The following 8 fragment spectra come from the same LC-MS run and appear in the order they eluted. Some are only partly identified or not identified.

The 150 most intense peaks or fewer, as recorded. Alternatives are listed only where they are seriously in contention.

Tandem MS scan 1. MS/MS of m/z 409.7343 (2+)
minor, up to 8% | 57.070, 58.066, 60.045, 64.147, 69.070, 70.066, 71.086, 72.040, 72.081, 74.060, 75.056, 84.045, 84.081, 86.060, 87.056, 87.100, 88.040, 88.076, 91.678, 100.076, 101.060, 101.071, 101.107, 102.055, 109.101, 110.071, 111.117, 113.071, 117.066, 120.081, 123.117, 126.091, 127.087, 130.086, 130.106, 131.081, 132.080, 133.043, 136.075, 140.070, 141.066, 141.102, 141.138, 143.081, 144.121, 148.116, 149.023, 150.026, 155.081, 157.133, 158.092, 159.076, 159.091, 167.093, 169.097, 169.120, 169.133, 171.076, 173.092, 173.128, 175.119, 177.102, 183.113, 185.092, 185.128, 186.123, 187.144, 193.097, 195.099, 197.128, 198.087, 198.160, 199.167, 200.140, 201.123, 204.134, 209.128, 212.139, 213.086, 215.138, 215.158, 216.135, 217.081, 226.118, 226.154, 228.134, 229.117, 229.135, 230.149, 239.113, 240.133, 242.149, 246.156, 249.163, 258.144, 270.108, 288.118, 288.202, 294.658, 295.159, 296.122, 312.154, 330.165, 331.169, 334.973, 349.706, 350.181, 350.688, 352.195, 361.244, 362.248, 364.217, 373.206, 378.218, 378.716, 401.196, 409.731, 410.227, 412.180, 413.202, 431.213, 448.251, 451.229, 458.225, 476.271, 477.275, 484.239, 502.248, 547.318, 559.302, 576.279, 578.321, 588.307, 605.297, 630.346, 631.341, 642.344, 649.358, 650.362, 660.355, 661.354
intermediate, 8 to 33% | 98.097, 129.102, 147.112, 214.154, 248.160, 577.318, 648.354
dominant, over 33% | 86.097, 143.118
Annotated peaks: 147.112 = y1 +K, 248.160 = y2 +T, 361.244 = y3 +L, 476.271 = y4 +D, 577.318 = y5 +T, 648.354 = y6 +A, 242.149 = b2 +(cam)-LA, 458.225 = b4 +TD, 129.102 = y1-18, 130.086 = y1-17, 230.149 = y2-18, 559.302 = y5-18, 630.346 = y6-18, 143.118 = a1, 214.154 = a2, 409.731 = p^2, 155.081 = int. AT-18, 173.092 = int. AT, 187.144 = int. LT-28, 197.128 = int. LT-18, 201.123 = int. DL-28, 215.138 = int. LT, 217.081 = int. TD, 229.117 = int. DL, 270.108 = int. ATD-18, 288.118 = int. ATD, 312.154 = int. TDL-18, 330.165 = int. TDL, 431.213 = int. TDLT, 74.060 = Imm-T, 84.081 = Imm-K-17, 86.097 = Imm-L/I, 88.040 = Imm-D, 101.107 = Imm-K, 87.100 = Imm-L/I+i, 130.106 = y1-18+i, 144.121 = a1+i, 148.116 = y1+i, 215.158 = a2+i, 249.163 = y2+i, 331.169 = int. TDL+i, 362.248 = y3+i, 477.275 = y4+i, 578.321 = y5+i, 649.358 = y6+i, 650.362 = y6+2i
Top candidate: (cam)-LATDLTK
Match confidence: highly likely, 85%
Bonds covered: 6 of 6; Neutral mass: 817.454 Da

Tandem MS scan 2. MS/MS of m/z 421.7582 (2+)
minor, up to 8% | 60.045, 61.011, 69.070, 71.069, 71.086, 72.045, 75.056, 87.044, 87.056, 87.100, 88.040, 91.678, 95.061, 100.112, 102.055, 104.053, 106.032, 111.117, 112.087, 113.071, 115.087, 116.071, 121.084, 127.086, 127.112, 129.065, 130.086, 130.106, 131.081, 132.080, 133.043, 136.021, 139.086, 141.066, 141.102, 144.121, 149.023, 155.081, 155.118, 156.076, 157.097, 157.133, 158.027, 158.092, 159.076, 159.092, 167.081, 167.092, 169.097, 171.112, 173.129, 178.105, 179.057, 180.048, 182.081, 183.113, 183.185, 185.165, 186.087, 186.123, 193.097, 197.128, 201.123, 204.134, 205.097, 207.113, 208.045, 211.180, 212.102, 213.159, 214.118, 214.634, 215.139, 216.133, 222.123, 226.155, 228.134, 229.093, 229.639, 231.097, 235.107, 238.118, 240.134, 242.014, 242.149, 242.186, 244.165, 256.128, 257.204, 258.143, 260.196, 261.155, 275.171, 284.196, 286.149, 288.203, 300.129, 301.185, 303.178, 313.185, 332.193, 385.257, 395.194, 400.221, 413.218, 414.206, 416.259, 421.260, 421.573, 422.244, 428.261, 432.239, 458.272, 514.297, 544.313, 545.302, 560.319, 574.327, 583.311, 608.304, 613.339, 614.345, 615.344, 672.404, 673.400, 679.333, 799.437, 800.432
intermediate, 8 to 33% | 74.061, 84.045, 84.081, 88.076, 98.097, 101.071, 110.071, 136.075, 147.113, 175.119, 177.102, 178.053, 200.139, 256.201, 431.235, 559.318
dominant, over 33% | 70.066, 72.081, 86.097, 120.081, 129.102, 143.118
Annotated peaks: 147.113 = y1 +K, 260.196 = y2 +I, 559.318 = y5 +NNA, 672.404 = y6 +I, 171.112 = b1 +(cam)-L, 284.196 = b2 +I, 583.311 = b5 +NNA, 129.102 = y1-18, 130.086 = y1-17, 242.186 = y2-18, 143.118 = a1, 256.201 = a2, 300.129 = int. NNA, 413.218 = int. INNA, 84.081 = Imm-K-17, 86.097 = Imm-L/I, 87.056 = Imm-N, 87.100 = Imm-L/I+i, 130.106 = y1-18+i, 144.121 = a1+i, 257.204 = a2+i, 560.319 = y5+i
Top candidate: (cam)-LINNAIK
Match confidence: about even, 50%
Neutral mass: 841.502 Da

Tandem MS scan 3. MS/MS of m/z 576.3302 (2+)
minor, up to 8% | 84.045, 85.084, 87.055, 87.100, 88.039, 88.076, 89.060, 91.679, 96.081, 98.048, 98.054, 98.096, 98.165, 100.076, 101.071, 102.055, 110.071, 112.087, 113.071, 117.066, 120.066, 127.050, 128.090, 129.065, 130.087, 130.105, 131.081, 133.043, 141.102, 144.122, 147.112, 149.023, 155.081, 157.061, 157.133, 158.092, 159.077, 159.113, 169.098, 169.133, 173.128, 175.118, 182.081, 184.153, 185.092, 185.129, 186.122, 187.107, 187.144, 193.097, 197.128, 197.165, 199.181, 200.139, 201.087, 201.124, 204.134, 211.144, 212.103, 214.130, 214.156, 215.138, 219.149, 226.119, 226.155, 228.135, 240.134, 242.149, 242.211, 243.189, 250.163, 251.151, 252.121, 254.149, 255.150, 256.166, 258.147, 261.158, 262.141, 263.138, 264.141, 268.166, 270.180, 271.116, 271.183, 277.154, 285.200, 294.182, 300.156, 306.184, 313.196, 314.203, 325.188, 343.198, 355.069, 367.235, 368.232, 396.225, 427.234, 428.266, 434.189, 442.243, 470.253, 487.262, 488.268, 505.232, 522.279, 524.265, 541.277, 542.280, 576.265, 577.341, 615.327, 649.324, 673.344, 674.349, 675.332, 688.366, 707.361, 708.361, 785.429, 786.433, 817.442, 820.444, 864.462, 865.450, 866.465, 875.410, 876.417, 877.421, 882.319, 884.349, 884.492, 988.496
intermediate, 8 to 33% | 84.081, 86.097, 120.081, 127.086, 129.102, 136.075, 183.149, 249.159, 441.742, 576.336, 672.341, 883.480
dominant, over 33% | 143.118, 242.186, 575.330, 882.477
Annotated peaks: 175.118 = y1 +R, 487.262 = y4 +PSQ, 672.341 = y6 +GQ, 785.429 = y7 +I, 882.477 = y8 +P, 441.742 = y8^2, 270.180 = b2 +(cam)-IV, 367.235 = b3 +P, 158.092 = y1-17, 864.462 = y8-18, 865.450 = y8-17, 143.118 = a1, 242.186 = a2, 169.133 = int. VP-28, 183.149 = int. PI-28, 185.092 = int. PS, 197.128 = int. VP, 211.144 = int. PI, 226.119 = int. QP, 268.166 = int. PIG, 396.225 = int. PIGQ, 84.045 = Imm-Q-17, 86.097 = Imm-L/I, 101.071 = Imm-Q, 112.087 = Imm-R-17, 87.100 = Imm-L/I+i, 144.122 = a1+i, 184.153 = int. PI-28+i, 243.189 = a2+i, 271.183 = b2+i, 442.243 = y8^2+i, 488.268 = y4+i, 673.344 = y6+i, 674.349 = y6+2i, 786.433 = y7+i, 883.480 = y8+i
Top candidate: (cam)-IVPIGQPSQR
Match confidence: about even, 50%
Neutral mass: 1150.646 Da

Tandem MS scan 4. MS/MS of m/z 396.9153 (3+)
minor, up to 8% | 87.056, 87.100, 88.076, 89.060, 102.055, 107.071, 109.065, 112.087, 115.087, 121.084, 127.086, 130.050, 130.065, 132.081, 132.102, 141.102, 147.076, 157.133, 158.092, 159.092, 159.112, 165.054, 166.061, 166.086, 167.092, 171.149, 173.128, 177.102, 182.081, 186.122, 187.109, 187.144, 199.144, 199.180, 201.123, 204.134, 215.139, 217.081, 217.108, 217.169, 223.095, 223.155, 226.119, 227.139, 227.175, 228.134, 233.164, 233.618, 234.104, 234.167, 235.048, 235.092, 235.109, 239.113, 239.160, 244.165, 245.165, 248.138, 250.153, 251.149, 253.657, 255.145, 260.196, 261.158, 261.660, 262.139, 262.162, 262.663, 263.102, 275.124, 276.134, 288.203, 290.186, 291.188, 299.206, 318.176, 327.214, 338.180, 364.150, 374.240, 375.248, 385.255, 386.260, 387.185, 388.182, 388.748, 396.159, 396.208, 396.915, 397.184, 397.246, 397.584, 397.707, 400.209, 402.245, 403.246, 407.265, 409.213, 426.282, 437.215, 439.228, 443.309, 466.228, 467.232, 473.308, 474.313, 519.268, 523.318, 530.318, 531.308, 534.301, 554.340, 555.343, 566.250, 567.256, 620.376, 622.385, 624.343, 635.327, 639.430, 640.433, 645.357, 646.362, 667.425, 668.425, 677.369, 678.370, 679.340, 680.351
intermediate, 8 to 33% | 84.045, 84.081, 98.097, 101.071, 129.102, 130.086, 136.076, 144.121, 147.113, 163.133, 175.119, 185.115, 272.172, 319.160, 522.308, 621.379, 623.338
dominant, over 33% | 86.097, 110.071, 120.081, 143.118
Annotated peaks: 175.119 = y1 +R, 272.172 = y2 +P, 385.255 = y3 +I, 261.660 = y4^2 +H, 327.214 = b2 +(cam)-RL, 426.282 = b3 +V, 554.340 = b4 +Q, 667.425 = b5 +I, 158.092 = y1-17, 255.145 = y2-17, 639.430 = a5, 396.915 = p^3, 84.045 = Imm-Q-17, 86.097 = Imm-L/I, 101.071 = Imm-Q, 110.071 = Imm-H, 112.087 = Imm-R-17, 87.100 = Imm-L/I+i, 262.162 = y4^2+i, 386.260 = y3+i, 397.246 = p^3+i, 397.584 = p^3+2i, 555.343 = b4+i, 640.433 = a5+i, 668.425 = b5+i
Top candidate: (cam)-RLVQIHIPR
Match confidence: less likely, 35%
Neutral mass: 1187.724 Da

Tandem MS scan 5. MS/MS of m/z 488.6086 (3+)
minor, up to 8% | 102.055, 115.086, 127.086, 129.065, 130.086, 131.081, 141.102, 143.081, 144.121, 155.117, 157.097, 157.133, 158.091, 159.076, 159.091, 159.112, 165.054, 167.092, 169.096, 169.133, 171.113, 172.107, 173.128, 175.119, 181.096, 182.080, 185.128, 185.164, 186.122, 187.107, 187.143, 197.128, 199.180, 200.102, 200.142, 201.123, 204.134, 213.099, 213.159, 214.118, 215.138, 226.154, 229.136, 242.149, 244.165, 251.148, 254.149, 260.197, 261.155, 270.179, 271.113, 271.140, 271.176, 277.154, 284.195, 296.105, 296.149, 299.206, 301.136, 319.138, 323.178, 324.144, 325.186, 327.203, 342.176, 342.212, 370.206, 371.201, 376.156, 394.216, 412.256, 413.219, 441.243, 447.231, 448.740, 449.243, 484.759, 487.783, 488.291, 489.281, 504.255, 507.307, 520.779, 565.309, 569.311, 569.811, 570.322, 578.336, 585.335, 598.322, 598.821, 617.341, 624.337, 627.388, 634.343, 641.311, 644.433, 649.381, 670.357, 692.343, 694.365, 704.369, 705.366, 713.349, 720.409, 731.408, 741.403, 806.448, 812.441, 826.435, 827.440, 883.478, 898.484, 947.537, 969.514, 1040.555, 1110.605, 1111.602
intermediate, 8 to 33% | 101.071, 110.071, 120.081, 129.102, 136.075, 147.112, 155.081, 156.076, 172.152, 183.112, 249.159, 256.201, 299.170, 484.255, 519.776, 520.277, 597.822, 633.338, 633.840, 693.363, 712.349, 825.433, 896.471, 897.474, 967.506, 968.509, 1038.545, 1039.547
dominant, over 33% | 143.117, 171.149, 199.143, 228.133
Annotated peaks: 156.076 = y1 +H, 319.138 = y2 +Y, 447.231 = y3 +K, 641.311 = y4 +H(cam), 712.349 = y5 +A, 825.433 = y6 +L, 413.219 = y6^2, 896.471 = y7 +A, 448.740 = y7^2, 967.506 = y8 +A, 484.255 = y8^2, 1038.545 = y9 +A, 519.776 = y9^2, 569.311 = y10^2 +V, 597.822 = y11^2 +G, 633.338 = y12^2 +A, 199.143 = b2 +VV, 270.179 = b3 +A, 327.203 = b4 +G, 171.149 = a2, 299.206 = a4, 101.071 = int. AG-28, 115.086 = int. AA-28, 129.065 = int. AG, 129.102 = int. GV-28, 143.081 = int. AA, 143.117 = int. VA-28, 157.097 = int. GV, 157.133 = int. AL-28, 171.113 = int. VA, 185.128 = int. AL, 214.118 = int. AAA, 228.133 = int. VAG, 242.149 = int. VAA, 299.170 = int. AGVA, 394.216 = int. AH(cam)K, 110.071 = Imm-H, 136.075 = Imm-Y, 144.121 = int. VA-28+i, 172.152 = a2+i, 229.136 = int. VAG+i, 449.243 = y7^2+i, 484.759 = y8^2+i, 520.277 = y9^2+i, 520.779 = y9^2+2i, 569.811 = y10^2+i, 598.322 = y11^2+i, 598.821 = y11^2+2i, 633.840 = y12^2+i, 634.343 = y12^2+2i, 713.349 = y5+i, 826.435 = y6+i, 827.440 = y6+2i, 897.474 = y7+i, 898.484 = y7+2i, 968.509 = y8+i, 969.514 = y8+2i, 1039.547 = y9+i, 1040.555 = y9+2i
Top candidate: VVAGVAAALAH(cam)KYH
Match confidence: about even, 60%
Could also be: VVAGVAAALAHK(cam)YH (less likely, 10%)
Neutral mass: 1462.804 Da

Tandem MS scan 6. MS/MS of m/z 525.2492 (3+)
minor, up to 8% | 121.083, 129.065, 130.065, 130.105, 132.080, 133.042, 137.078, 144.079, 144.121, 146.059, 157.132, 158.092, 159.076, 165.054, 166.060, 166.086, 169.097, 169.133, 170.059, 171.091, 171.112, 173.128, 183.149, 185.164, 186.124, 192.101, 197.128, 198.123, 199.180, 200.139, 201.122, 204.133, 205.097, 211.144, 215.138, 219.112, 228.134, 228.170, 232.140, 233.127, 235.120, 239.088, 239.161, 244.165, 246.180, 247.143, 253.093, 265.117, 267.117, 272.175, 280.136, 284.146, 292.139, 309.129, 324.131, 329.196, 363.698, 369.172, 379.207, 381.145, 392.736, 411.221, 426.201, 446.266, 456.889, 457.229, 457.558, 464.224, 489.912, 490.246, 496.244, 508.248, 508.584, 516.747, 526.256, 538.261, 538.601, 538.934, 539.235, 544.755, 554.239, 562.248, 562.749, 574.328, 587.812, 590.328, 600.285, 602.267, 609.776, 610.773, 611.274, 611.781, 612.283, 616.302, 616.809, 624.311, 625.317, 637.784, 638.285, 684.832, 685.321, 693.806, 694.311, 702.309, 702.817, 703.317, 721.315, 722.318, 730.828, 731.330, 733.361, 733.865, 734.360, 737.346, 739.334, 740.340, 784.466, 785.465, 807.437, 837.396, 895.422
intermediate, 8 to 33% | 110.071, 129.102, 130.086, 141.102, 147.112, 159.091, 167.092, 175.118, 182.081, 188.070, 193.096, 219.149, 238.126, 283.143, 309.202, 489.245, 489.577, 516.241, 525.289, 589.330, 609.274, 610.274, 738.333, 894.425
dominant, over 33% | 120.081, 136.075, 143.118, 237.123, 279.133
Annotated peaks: 175.118 = y1 +R, 232.140 = y2 +G, 379.207 = y3 +F, 539.235 = y4 +C(cam), 610.274 = y5 +A, 738.333 = y6 +Q, 837.396 = y7 +V, 894.425 = y8 +G, 544.755 = y9^2 +H(cam), 602.267 = y10^2 +D, 637.784 = y11^2 +A, 730.828 = y12^2 +W, 369.172 = b6^2, 158.092 = y1-17, 721.315 = y6-17, 722.318 = y12-17^2, 272.175 = a2, 110.071 = Imm-H, 120.081 = Imm-F, 133.042 = Imm-C(cam), 159.091 = Imm-W, 121.083 = Imm-F+i, 611.274 = y5+i, 612.283 = y5+2i, 638.285 = y11^2+i, 731.330 = y12^2+i, 739.334 = y6+i, 740.340 = y6+2i, 895.422 = y8+i
Top candidate: LWADH(cam)GVQAC(cam)FGR
Match confidence: about even, 45%
Could also be: (cam)-LWADHGVQAC(cam)FGR (less likely, 25%)
Neutral mass: 1572.726 Da

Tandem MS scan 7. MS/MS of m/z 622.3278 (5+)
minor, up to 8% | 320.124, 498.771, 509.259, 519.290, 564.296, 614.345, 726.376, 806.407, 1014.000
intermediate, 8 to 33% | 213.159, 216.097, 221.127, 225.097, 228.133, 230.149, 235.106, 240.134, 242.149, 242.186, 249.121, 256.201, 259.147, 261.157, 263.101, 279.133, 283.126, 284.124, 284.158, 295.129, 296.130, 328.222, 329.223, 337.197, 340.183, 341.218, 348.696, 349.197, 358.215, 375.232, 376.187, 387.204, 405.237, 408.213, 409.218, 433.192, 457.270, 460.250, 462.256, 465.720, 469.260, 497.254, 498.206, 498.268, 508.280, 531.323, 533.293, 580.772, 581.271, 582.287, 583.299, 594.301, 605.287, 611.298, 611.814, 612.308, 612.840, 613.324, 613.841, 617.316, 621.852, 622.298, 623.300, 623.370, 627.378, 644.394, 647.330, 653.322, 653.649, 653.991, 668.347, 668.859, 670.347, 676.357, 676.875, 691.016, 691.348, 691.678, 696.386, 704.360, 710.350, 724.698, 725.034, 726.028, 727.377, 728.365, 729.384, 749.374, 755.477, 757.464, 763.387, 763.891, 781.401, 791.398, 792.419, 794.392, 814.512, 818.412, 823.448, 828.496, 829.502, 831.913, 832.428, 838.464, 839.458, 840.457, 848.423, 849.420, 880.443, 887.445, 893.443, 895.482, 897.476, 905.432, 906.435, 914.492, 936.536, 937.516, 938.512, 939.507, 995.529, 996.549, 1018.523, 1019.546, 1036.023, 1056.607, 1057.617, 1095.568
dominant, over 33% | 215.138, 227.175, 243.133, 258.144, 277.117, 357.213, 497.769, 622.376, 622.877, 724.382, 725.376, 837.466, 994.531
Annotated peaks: 462.256 = y4, 533.293 = y5 +A, 727.377 = y6 +H(cam), 897.476 = y8 +AV, 994.531 = y9 +P, 497.769 = y9^2, 763.387 = y14^2, 509.259 = y14^3, 831.913 = y15^2 +H, 653.322 = y18^3 +ASH, 1036.023 = y19^2 +L, 691.016 = y19^3, 724.698 = y20^3 +T, 227.175 = b2 +LL, 611.298 = b5 +SHC(cam), 724.382 = b6 +L, 837.466 = b7 +L, 936.536 = b8 +V, 519.290 = b9^2 +T, 357.213 = y3-18, 258.144 = y5-18^2, 710.350 = y6-17, 583.299 = a5, 696.386 = a6, 284.124 = int. PAD, 387.204 = int. C(cam)LL, 409.218 = int. LASH, 433.192 = int. ASHH, 358.215 = y3-18+i, 498.268 = y9^2+i, 498.771 = y9^2+2i, 691.348 = y19^3+i, 691.678 = y19^3+2i, 725.034 = y20^3+i, 763.891 = y14^2+i, 838.464 = b7+i, 995.529 = y9+i
Top candidate: LLSHC(cam)LLVTLASHHPADFTPAVH(cam)ASLDK
Match confidence: more likely than not, 70%
Neutral mass: 3106.603 Da

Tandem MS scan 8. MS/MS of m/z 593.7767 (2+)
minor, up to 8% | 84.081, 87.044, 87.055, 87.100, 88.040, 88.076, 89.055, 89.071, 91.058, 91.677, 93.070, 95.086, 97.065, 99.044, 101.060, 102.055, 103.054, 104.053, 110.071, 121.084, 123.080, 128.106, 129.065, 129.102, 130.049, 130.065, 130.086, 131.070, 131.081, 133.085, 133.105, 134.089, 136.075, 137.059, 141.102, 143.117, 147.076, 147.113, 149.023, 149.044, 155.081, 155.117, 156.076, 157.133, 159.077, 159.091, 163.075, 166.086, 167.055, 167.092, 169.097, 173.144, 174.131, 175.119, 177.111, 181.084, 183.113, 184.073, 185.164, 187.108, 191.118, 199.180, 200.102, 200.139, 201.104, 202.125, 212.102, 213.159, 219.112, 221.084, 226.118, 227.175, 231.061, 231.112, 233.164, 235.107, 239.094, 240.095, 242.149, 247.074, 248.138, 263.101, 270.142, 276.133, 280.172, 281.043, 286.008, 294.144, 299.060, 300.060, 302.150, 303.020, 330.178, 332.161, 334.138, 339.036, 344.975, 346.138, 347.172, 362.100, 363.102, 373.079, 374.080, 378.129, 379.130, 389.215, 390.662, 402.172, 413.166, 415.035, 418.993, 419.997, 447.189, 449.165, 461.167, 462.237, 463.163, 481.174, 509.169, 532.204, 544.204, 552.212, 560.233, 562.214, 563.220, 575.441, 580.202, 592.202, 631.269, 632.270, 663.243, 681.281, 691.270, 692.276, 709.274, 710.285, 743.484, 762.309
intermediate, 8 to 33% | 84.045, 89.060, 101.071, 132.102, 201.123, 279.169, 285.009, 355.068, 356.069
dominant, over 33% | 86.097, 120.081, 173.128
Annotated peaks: 132.102 = y1 +L, 279.169 = y2 +F, 201.123 = b2 +TV, 332.161 = b3 +M, 447.189 = b4 +D, 562.214 = b5 +D, 389.215 = y3-18, 183.113 = b2-18, 544.204 = b5-18, 691.270 = b6-18, 762.309 = b7-18, 173.128 = a2, 191.118 = int. FA-28, 200.102 = int. AQ, 219.112 = int. FA, 231.061 = int. DD, 235.107 = int. DF-28, 247.074 = int. MD, 248.138 = int. QF-28, 263.101 = int. DF, 276.133 = int. QF, 334.138 = int. DFA, 347.172 = int. FAQ, 362.100 = int. MDD, 378.129 = int. DDF, 449.165 = int. DDFA, 461.167 = int. VMDD, 509.169 = int. MDDF, 84.045 = Imm-Q-17, 86.097 = Imm-L/I, 88.040 = Imm-D, 101.071 = Imm-Q, 104.053 = Imm-M, 120.081 = Imm-F, 87.100 = Imm-L/I+i, 121.084 = Imm-F+i, 133.105 = y1+i, 174.131 = a2+i, 201.104 = int. AQ+i, 202.125 = b2+i, 280.172 = y2+i, 363.102 = int. MDD+i, 379.130 = int. DDF+i, 563.220 = b5+i, 692.276 = b6-18+i
Top candidate: TVMDDFAQFL
Match confidence: highly likely, 90%
Bonds covered: 6 of 9; Neutral mass: 1185.539 Da

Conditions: The sample: material: lung. Proteins were cut into peptides with trypsin. Note that fragmentation was by HCD.